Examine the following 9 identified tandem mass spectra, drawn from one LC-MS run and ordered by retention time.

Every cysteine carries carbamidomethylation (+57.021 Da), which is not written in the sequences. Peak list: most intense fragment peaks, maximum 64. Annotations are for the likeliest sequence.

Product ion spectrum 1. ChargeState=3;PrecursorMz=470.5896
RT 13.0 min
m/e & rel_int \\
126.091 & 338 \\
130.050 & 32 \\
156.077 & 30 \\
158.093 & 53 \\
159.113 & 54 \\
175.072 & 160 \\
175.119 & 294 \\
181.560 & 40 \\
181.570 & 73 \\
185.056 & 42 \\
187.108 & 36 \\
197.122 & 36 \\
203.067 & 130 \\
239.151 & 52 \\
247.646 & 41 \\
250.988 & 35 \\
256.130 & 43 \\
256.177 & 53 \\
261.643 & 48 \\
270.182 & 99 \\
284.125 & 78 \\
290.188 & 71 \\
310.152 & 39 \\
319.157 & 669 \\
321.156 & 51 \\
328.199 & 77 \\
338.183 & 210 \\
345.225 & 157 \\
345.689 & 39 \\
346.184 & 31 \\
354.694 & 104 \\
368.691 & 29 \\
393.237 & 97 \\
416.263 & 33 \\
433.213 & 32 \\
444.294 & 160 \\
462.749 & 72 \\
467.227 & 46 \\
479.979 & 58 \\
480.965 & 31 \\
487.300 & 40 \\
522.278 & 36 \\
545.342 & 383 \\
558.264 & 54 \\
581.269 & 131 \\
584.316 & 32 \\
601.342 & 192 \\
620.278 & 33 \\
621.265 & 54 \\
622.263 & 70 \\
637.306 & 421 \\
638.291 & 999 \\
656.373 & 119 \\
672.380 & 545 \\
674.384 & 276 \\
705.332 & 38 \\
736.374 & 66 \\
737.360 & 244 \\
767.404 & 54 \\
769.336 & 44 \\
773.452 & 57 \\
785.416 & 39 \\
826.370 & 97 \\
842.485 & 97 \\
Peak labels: y1 at 175.12, y2 at 345.23, y3 at 444.29, y4 at 545.34, y5 at 674.38, y6 at 773.45, b2 at 256.18, b3 at 393.24, b3 2+ at 197.12, b4 at 522.28, b4 2+ at 261.64, b5 at 637.31, b5 2+ at 319.16, b6 at 736.37, b6 2+ at 368.69, b7 2+ at 433.21, y1-NH3 at 158.09, y2-NH3 at 328.20, y5-H2O at 656.37, b2-NH3 at 239.15, b5-NH3 at 620.28, b5-H2O 2+ at 310.15, internal-VK(ac) at 270.18, immonium K(ac)-NH3 at 126.09
Match: VRHEDVETVK(ac)R [0.99]
PTMs: acetylation on K10
Elemental formula: C59H100N20O20
Calculated mass: 1408.7423 Da
Explained intensity: 46%
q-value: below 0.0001
Taxon: Saccharomyces cerevisiae
Another precursor seems to contribute: DSVGNEYR, 2+, precursor 470.21. Ions: b2 at 203.07, y2 at 338.18, y3 at 467.23, y4 at 581.27, y5 at 638.29, y6 at 737.36

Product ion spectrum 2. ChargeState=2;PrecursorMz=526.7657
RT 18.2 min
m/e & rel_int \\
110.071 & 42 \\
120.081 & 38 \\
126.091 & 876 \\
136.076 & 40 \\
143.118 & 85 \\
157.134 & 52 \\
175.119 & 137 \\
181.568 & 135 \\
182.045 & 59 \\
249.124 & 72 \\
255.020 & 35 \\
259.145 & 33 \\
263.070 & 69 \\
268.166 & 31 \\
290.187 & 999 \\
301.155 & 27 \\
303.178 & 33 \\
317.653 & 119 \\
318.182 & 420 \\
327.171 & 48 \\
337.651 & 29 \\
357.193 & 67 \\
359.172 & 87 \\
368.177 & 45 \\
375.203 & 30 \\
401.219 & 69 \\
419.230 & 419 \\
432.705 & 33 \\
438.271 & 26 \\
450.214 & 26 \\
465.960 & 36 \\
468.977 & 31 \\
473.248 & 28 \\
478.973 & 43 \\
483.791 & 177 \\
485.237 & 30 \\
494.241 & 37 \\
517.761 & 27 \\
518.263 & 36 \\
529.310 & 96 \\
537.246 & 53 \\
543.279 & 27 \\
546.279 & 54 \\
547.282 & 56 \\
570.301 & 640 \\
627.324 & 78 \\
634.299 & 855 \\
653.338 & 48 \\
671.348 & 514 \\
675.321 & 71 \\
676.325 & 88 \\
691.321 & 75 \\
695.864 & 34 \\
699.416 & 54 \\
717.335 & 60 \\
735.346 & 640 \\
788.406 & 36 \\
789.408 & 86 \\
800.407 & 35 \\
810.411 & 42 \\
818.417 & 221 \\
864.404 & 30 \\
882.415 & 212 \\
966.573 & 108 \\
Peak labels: y1 at 175.12, y2 at 303.18, y3 at 450.21, y4 at 537.25, y5 at 634.30, y5 2+ at 317.65, y6 at 735.35, y6 2+ at 368.18, y7 at 882.42, b2 at 318.18, b3 at 419.23, y4-CH4SO at 473.25, y5-CH4SO at 570.30, y6-CH4SO at 671.35, y6-H2O at 717.34, y6-H2O 2+ at 359.17, y7-CH4SO at 818.42, y7-H2O at 864.40, y7-H2O 2+ at 432.71, b2-NH3 at 301.16, b3-H2O at 401.22, a1 at 143.12, a2 at 290.19, p-H2O 2+ at 517.76, internal-FT at 249.12, immonium F at 120.08, immonium K(ac)-NH3 at 126.09
Match: K(ac)FTPSM(ox)QR [0.99]
PTMs: acetylation on K1 and oxidation on M6
Elemental formula: C45H73N13O14S
Calculated mass: 1051.5121 Da
Explained intensity: 77%
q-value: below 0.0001

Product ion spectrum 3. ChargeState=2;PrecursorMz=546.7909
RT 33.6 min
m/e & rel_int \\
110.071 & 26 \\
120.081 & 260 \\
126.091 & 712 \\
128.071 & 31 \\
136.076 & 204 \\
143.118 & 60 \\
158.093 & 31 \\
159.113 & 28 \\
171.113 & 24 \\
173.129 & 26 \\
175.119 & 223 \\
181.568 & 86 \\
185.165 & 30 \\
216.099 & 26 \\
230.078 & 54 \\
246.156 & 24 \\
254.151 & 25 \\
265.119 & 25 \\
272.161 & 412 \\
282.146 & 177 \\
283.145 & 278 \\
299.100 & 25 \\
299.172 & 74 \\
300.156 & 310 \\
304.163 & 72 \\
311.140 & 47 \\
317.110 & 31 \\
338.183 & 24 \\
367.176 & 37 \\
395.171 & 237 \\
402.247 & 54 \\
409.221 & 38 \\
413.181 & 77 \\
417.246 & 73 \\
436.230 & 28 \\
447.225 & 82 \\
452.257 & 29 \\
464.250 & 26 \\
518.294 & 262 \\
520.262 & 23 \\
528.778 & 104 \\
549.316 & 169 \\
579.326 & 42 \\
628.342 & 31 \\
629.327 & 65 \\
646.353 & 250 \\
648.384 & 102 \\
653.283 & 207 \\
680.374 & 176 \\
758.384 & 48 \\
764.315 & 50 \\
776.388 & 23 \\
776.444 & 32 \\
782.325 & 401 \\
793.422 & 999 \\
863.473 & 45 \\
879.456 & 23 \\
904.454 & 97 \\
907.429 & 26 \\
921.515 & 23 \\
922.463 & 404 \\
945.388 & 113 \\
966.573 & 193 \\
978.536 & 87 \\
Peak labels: y1 at 175.12, y2 at 304.16, y3 at 417.25, y4 at 518.29, y5 at 646.35, y6 at 793.42, y7 at 922.46, b2 at 300.16, b3 at 447.23, y1-NH3 at 158.09, y5-H2O at 628.34, y5-NH3 at 629.33, y6-NH3 at 776.39, y7-H2O at 904.45, b2-H2O at 282.15, a1 at 143.12, a2 at 272.16, immonium F at 120.08, immonium K(ac)-NH3 at 126.09
Match: K(ac)EFQTLER [0.98]
PTMs: acetylation on K1
Elemental formula: C48H77N13O16
Calculated mass: 1091.5611 Da
Explained intensity: 57%
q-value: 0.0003
Taxon: Saccharomyces cerevisiae

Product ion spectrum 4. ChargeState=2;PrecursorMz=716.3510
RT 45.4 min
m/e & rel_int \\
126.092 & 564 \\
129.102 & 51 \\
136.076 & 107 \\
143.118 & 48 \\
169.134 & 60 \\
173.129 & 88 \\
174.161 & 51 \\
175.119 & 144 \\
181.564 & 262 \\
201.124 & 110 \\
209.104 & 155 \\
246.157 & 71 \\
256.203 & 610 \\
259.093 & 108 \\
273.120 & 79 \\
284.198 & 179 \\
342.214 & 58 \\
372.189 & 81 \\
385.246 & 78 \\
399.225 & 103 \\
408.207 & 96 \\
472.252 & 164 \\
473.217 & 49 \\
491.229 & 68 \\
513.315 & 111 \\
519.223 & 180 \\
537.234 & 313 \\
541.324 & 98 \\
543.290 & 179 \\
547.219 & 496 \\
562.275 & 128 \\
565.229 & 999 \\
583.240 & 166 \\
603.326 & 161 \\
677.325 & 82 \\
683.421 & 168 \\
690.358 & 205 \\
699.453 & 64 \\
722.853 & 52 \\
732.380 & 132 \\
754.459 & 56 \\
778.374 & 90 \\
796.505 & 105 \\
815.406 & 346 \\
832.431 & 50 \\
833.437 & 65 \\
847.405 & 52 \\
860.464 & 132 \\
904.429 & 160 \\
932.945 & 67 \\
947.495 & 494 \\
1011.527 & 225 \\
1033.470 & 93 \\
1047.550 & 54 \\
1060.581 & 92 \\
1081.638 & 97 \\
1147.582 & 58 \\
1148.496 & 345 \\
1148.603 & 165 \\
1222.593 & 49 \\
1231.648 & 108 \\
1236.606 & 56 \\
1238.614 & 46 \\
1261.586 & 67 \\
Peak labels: y1 at 175.12, y4 at 562.28, y6 at 732.38, y7 at 847.41, y8 at 904.43, y9 at 1033.47, y10 at 1148.50, y11 at 1261.59, b2 at 284.20, b3 at 399.23, a1 at 143.12, a2 at 256.20, internal-GISN at 372.19, immonium K(ac)-NH3 at 126.09
Match: K(ac)LDEGDGISNWR [0.99]
PTMs: acetylation on K1
Elemental formula: C61H94N18O22
Calculated mass: 1430.6790 Da
Explained intensity: 27%
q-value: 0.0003
Taxon: Saccharomyces cerevisiae

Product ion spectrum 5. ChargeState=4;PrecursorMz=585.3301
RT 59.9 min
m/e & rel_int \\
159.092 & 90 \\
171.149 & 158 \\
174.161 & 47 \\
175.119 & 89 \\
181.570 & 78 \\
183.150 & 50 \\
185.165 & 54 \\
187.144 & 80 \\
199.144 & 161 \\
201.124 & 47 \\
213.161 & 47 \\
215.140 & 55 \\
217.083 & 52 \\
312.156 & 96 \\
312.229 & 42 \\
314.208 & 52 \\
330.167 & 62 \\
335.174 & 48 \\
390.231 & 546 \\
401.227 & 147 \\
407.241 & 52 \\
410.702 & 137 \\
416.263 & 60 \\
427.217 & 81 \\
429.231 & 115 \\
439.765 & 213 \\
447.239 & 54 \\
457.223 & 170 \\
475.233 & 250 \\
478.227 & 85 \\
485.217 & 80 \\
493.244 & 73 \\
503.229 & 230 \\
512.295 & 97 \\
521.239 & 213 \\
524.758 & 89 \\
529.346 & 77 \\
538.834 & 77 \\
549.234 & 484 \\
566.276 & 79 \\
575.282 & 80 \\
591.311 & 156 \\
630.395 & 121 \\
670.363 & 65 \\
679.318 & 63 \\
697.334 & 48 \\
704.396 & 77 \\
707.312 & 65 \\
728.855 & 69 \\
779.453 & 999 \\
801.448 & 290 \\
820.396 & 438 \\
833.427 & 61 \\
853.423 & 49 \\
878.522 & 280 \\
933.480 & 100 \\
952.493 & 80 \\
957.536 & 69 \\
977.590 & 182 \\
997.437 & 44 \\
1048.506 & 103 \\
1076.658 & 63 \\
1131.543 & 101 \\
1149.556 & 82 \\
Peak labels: y1 at 175.12, y4 at 512.30, y6 at 779.45, y6 2+ at 390.23, y7 at 878.52, y7 2+ at 439.77, y8 at 977.59, y9 at 1076.66, y9 2+ at 538.83, b4 at 407.24, b9 at 820.40, b9 2+ at 410.70, b10 at 933.48, b11 at 1048.51, b11 2+ at 524.76, b12 at 1149.56, b12 2+ at 575.28, y18-H2O 2+ at 957.54, b12-H2O at 1131.54, b12-H2O 2+ at 566.28, internal-VV-CO at 171.15, internal-LV-CO at 185.17, internal-TL-CO at 187.14, internal-VV at 199.14, internal-VT at 201.12, internal-LV at 213.16, internal-TL at 215.14, internal-DT at 217.08, internal-IDT-H2O at 312.16, internal-LVV at 312.23, internal-TLV at 314.21, internal-IDT at 330.17
Match: LGVHGPGSDIDTLVVVPK(ac)HVTR [0.99]
PTMs: acetylation on K18
Elemental formula: C104H172N30O31
Calculated mass: 2337.2805 Da
Explained intensity: 57%
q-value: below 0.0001
Taxon: Saccharomyces cerevisiae

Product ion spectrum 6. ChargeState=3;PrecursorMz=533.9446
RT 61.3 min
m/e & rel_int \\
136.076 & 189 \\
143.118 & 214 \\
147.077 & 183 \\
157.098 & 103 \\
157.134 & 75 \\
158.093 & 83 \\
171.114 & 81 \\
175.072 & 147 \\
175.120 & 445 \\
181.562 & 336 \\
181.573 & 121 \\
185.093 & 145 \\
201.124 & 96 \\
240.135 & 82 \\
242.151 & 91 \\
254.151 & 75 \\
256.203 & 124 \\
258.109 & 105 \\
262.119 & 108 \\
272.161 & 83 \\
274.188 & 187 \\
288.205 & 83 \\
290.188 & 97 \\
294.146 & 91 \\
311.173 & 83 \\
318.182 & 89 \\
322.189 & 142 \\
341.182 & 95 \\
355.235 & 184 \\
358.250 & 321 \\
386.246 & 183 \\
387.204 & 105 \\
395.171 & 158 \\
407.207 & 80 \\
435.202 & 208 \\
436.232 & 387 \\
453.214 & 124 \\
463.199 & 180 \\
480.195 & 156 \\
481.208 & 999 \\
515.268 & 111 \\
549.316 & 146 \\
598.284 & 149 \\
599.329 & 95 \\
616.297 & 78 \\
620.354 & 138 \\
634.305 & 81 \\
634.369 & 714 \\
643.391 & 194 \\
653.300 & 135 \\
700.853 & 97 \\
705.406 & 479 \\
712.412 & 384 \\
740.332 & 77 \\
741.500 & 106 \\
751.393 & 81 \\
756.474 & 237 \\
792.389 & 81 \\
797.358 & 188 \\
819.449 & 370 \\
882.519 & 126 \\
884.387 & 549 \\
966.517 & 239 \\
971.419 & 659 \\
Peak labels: y1 at 175.12, y2 at 322.19, y3 at 436.23, y5 at 634.37, y6 at 705.41, y7 at 819.45, y8 at 966.52, b2 at 175.07, b6 at 634.31, y1-NH3 at 158.09, b3-H2O at 258.11, b6-H2O at 616.30, a2 at 147.08, immonium K(ac) at 143.12
Match: SSTSTK(ac)FNAVVNFR [0.99]
PTMs: acetylation on K6
Elemental formula: C70H110N20O23
Calculated mass: 1598.8053 Da
Explained intensity: 30%
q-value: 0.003
Taxon: Saccharomyces cerevisiae

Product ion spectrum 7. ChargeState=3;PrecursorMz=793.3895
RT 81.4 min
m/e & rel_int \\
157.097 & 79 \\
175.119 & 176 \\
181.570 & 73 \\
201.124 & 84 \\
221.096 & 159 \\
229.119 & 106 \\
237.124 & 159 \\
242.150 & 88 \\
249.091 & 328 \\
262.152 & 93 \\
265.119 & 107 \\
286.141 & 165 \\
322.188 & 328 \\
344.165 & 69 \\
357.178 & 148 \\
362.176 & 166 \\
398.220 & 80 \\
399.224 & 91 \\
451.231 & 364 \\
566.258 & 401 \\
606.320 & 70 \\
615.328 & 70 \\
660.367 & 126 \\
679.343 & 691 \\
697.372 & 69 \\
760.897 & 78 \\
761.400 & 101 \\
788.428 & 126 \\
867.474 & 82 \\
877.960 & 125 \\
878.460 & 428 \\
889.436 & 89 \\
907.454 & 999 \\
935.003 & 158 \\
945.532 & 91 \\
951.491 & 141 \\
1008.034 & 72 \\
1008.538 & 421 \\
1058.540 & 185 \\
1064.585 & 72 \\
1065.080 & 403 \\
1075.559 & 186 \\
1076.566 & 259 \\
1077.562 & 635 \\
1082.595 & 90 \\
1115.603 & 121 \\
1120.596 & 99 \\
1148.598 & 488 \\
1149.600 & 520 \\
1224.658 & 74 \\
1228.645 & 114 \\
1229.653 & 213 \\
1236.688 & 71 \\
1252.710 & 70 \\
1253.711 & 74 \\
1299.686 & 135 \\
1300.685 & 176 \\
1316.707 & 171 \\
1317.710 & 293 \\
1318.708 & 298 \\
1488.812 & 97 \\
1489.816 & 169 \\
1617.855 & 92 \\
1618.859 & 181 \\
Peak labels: y1 at 175.12, y7 at 945.53, y8 at 1082.60, y9 at 1229.65, y9 2+ at 615.33, y11 2+ at 760.90, b2 at 229.12, a2 at 201.12, y11 2+ 13C at 761.40
Match: IDEEEEIYQFHGK(ac)WPFLR [0.90]
PTMs: acetylation on K13
Elemental formula: C112H156N26O32
Calculated mass: 2377.1379 Da
Explained intensity: 8%
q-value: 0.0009
Taxon: Saccharomyces cerevisiae

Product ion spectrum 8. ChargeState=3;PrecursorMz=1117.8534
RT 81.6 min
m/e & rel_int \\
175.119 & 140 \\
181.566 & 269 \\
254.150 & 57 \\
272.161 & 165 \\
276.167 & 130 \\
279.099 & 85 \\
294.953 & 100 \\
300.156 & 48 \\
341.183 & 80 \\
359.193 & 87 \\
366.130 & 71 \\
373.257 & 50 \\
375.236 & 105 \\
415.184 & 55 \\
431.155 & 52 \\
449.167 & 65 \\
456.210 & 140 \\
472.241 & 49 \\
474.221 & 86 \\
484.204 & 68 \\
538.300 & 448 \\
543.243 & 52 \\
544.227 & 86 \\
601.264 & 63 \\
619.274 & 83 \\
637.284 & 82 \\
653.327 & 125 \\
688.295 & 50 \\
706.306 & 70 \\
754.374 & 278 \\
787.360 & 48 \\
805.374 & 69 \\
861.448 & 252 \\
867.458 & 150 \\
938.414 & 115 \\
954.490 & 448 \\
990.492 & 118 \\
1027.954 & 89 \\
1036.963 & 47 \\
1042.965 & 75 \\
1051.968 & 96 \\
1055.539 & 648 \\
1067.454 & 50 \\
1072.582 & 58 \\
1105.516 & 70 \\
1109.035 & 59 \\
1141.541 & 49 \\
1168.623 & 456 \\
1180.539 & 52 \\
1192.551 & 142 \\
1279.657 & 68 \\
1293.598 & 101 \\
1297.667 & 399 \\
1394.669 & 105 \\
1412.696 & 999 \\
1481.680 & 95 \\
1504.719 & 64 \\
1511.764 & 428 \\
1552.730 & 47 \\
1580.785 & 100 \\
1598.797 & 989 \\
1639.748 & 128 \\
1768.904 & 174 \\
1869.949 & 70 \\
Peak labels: y1 at 175.12, y3 at 373.26, y7 at 861.45, y8 at 990.49, y9 at 1105.52, y10 at 1192.55, y11 at 1293.60, y13 at 1481.68, y14 at 1552.73, y15 at 1639.75, b3 at 300.16, b4 at 415.18, b5 at 544.23, b10 at 1141.54, a3 at 272.16
Match: DAIDEIEQNLGGQDTISASTTSDEPEFDVVR [0.99]
PTMs: none
Elemental formula: C139H219N37O59
Calculated mass: 3350.5274 Da
Explained intensity: 15%
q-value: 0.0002
Taxon: Saccharomyces cerevisiae

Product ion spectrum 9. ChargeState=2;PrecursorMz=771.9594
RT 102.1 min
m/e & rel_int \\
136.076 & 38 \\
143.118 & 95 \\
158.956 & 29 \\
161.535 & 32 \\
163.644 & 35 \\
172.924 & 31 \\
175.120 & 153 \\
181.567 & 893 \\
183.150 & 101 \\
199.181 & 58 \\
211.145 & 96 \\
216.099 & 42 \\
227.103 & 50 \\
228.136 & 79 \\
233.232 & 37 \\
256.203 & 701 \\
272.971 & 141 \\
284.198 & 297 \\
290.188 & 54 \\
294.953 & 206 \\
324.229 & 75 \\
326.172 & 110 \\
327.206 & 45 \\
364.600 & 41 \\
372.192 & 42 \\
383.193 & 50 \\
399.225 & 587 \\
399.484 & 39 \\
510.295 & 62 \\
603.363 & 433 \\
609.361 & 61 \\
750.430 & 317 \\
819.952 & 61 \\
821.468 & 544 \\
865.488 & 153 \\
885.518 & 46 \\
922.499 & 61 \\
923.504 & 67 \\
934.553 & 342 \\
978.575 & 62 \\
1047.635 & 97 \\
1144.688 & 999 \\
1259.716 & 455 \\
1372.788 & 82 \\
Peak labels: y1 at 175.12, y5 at 603.36, y6 at 750.43, y7 at 821.47, y8 at 934.55, y9 at 1047.64, y10 at 1144.69, y11 at 1259.72, b2 at 284.20, b3 at 399.23, b5 at 609.36, b9-H2O 2+ at 510.30, a1 at 143.12, a2 at 256.20, internal-PL-CO at 183.15, internal-PL at 211.15, internal-PLL at 324.23, internal-LDP at 326.17
Match: K(ac)LDPLLAFPAFLR [0.99]
PTMs: acetylation on K1
Elemental formula: C76H119N17O17
Calculated mass: 1541.8970 Da
Explained intensity: 69%
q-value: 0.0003
Taxon: Saccharomyces cerevisiae

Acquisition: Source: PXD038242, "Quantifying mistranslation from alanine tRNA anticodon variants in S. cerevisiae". The analysed material came from Saccharomyces cerevisiae. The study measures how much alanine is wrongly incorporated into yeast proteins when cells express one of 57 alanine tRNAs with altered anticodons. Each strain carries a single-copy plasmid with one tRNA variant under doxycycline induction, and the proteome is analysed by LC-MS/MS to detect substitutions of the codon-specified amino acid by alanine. Sample details: material: cells; medium: medium lacking leucine and uracil. The proteins underwent trypsin digestion. The measurements used Orbitrap Eclipse as the mass spectrometer and HCD for fragmentation.